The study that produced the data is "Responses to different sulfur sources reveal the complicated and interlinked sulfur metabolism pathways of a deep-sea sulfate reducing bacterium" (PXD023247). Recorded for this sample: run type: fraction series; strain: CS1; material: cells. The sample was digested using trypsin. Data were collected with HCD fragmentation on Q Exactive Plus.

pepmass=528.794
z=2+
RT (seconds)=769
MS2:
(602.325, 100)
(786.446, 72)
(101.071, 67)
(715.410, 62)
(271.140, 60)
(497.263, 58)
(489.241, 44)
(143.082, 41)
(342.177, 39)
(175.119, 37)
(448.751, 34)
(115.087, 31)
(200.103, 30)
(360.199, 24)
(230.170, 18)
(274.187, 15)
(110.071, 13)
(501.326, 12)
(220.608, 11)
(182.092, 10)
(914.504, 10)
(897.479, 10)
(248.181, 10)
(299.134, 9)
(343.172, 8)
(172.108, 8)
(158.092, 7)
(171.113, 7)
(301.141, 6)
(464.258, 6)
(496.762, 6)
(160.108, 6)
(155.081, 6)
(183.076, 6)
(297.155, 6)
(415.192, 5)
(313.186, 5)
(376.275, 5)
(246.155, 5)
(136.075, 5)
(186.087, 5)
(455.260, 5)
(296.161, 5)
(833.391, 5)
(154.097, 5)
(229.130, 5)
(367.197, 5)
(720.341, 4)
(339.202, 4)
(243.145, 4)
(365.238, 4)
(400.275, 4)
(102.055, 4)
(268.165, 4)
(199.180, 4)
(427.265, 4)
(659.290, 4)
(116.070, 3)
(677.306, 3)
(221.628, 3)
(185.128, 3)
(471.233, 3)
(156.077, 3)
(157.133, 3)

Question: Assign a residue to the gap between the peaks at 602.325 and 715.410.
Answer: A difference of 113.085 is observed; it matches leucine or isoleucine (L/I), residue mass 113.084.

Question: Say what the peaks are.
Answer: 101.071 imm(Q); 102.055 imm(E); 115.087 a2; 143.082 b2; 157.133 internal AI-CO; 158.092 y1-NH3; 172.108 internal AQ-CO; 175.119 y1; 185.128 internal AI; 186.087 internal NA; 200.103 internal AQ; 229.130 y2-NH3; 243.145 a3; 246.155 y2; 271.140 b3; 313.186 internal QAI; 342.177 b4; 343.172 y3-NH3; 360.199 y3; 427.265 a5; 448.751 y8-H2O^2+; 455.260 b5; 471.233 y4-H2O; 489.241 y4; 602.325 y5; 715.410 y6; 786.446 y7; 897.479 y8-NH3; 914.504 y8

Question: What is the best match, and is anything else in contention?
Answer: AAQAIIENAR
How sure: 0.99